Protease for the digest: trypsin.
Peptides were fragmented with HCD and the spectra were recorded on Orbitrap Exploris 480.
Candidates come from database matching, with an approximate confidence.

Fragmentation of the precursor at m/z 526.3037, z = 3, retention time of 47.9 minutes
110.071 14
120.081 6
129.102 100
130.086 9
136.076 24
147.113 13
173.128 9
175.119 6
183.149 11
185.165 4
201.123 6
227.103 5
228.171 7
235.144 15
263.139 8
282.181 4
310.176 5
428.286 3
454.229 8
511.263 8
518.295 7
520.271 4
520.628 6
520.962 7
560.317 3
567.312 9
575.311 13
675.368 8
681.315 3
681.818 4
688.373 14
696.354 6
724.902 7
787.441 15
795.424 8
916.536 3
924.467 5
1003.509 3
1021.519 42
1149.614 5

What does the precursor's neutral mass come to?
1575.889 Da, calculated as (m/z − 1.00728) × 3.

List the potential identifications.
{"KVTVKPEVELGSYK": "99%"}

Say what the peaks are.
y1 (147.113), y2 (310.176), y4 (454.229), y5 (567.312), y6 (696.354), y7 (795.424), y8 (924.467), y9 (1021.519), y9²⁺ (511.263), y10 (1149.614), y10²⁺ (575.311), y12²⁺ (675.368), y13²⁺ (724.902), b2 (228.171), b4 (428.286), y1-H2O (129.102), y1-NH3 (130.086), y9-H2O (1003.509), prec-NH3³⁺ (520.628), int(VT-CO) (173.128), int(VT) (201.123), int(PE) (227.103), imm Y (136.076), prec-NH3³⁺ 13C (520.962)

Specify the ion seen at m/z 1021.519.
You are looking at y9 at m/z 1021.519, which corresponds to the last 9 residues (PEVELGSYK), charge 1+.

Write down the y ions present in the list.
y1, y2, y4, y5, y6, y7, y8, y9, y10, y12 and y13.